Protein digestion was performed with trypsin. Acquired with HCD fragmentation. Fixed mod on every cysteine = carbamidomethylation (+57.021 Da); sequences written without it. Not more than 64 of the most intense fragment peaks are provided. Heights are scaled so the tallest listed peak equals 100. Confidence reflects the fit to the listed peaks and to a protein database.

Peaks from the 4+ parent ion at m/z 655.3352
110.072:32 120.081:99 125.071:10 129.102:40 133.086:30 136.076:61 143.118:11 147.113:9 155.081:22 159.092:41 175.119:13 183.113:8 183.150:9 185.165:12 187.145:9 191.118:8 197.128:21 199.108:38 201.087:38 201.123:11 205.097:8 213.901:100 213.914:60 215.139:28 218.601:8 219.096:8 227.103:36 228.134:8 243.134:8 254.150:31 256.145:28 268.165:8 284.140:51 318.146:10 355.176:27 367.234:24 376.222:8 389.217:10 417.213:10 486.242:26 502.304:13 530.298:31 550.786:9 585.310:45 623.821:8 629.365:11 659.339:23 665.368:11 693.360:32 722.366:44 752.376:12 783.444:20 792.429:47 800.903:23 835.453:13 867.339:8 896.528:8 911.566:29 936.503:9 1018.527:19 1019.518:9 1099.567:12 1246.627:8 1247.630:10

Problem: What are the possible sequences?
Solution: YPGVIYVPEPWAFYTLHVSSRH
Confidence in the match: 99%

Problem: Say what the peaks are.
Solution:
mz,ion
120.081,F immonium
136.076,Y immonium
284.140,internal PW
792.429,b7
585.310,y5
722.366,y6
159.092,W immonium
199.108,internal PE-CO
227.103,internal PE
110.072,H immonium
693.360,b6
530.298,b5
254.150,internal PGV
256.145,internal PW-CO
215.139,internal TL
355.176,internal PWA
486.242,y4
367.234,internal PGVI
800.903,y13 2+
659.339,y11 2+
155.081,internal PG
197.128,internal VP
1018.527,b9
502.304,a5
835.453,y7
1099.567,y9
752.376,y12 2+
629.365,internal PGVIYV
665.368,a6
389.217,a4
1247.630,y10 iso1
318.146,b3
417.213,b4
187.145,internal TL-CO
936.503,y8
623.821,y10 2+
1246.627,y10
376.222,internal VIY

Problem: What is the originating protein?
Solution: Ceroid-lipofuscinosis neuronal protein 6 (CLN6, Q9NWW5, Homo sapiens), residues 290 to 311.

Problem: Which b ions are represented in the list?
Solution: b3, b4, b5, b6, b7 and b9.

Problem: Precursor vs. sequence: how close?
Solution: The theoretical m/z is 655.3352, which gives an error of 0.0 ppm.

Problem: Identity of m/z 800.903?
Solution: The peak at m/z 800.903 comes from y13 2+, that is, the last 13 residues (PWAFYTLHVSSRH), charge 2+.